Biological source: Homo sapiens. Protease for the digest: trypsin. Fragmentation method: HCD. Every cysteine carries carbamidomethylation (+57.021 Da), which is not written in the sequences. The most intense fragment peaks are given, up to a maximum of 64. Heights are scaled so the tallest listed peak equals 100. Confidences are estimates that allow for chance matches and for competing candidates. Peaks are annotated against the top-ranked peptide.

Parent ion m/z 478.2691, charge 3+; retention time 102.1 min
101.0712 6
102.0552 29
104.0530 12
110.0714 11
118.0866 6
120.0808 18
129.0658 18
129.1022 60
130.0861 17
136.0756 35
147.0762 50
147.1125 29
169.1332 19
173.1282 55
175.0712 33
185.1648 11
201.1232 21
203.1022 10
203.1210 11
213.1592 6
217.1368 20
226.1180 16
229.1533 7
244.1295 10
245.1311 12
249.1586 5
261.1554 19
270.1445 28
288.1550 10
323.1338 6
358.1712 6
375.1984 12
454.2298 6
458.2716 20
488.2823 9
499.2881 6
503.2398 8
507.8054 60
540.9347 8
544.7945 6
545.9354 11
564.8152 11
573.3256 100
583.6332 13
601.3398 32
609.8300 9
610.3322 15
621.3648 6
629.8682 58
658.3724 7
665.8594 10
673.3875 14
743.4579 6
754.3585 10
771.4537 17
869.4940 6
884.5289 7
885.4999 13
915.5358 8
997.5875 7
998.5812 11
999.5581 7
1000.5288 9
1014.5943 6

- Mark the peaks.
  573.3256 [y(10)++], 507.8054 [y(9)++], 129.1022 [y(1)-H2O], 629.8682 [y(11)++], 173.1282 [internal-SL-CO], 147.0762 [a(2)], 175.0712 [b(2)], 147.1125 [y(1)], 270.1445 [b(3)-H2O], 201.1232 [internal-SL], 458.2716 [y(8)++], 217.1368 [internal-LM-CO], 261.1554 [y(2)], 130.0861 [y(1)-NH3], 673.3875 [y(12)++], 375.1984 [y(3)], 245.1311 [internal-LM], 104.0530 [imm M], 564.8152 [y(10)-NH3++], 244.1295 [y(2)-NH3], 288.1550 [b(3)], 488.2823 [y(4)], 915.5358 [y(8)], 499.2881 [y(9)-NH3++], 358.1712 [y(3)-NH3]

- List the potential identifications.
  SSLMVARSILNNK, probability 99%

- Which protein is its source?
  A-kinase anchor protein 8-like (AKAP8L, Q9ULX6), residues 521 to 533.

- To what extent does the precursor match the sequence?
  That is an error of -0.9 ppm, since the calculated m/z is 478.2695.